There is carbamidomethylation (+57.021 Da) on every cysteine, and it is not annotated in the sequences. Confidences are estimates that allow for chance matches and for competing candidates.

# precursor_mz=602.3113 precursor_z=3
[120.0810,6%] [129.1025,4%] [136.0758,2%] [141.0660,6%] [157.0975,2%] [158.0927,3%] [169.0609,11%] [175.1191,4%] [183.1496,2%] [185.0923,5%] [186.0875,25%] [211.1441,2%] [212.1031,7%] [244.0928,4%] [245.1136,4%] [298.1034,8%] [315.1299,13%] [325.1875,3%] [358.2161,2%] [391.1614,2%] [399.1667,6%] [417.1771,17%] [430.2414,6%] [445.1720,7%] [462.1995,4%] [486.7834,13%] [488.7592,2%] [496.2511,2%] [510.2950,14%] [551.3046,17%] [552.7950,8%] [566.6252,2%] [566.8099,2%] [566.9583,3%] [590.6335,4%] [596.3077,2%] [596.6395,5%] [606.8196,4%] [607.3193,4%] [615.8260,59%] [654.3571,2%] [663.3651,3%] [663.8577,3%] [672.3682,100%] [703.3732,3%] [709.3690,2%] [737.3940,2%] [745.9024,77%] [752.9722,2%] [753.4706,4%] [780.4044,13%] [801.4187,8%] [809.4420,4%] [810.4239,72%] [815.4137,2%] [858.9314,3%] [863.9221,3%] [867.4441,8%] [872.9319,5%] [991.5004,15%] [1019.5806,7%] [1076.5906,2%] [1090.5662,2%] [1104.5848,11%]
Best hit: ANEFLEELRQGTIER
ID confidence: confident
Modifications: none
Calculated monoisotopic mass: 1803.9115 Da
Intensity explained: 73%
Bonds covered: 10 of 14
Stretches of unproven order: Q10-E14
Peak annotations: imm(F) = 120.08, a2 = 158.09, b2-NH3 = 169.06, y1 = 175.12, b2 = 186.09, int. NE = 244.09, b3-NH3 = 298.10, b3 = 315.13, int. NEF = 391.16, y7++ = 430.24, b4-NH3 = 445.17, b4 = 462.20, y8++ = 486.78, y9++ = 551.30, parent-H2O+++ = 596.31, parent-NH3+++ = 596.64, y10-H2O++ = 606.82, y10-H2O++ iso1 = 607.32, y10++ = 615.83, y11-H2O++ = 663.37, y11-NH3++ = 663.86, y11++ = 672.37, y6 = 703.37, y12-NH3++ = 737.39, y12++ = 745.90, y13-H2O++ = 801.42, y13++ = 810.42, y14-NH3++ = 858.93, y14++ = 867.44

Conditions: Recorded for this sample: run type: standard. Fragmentation was done with HCD. Origin: chemical peptide synthesis.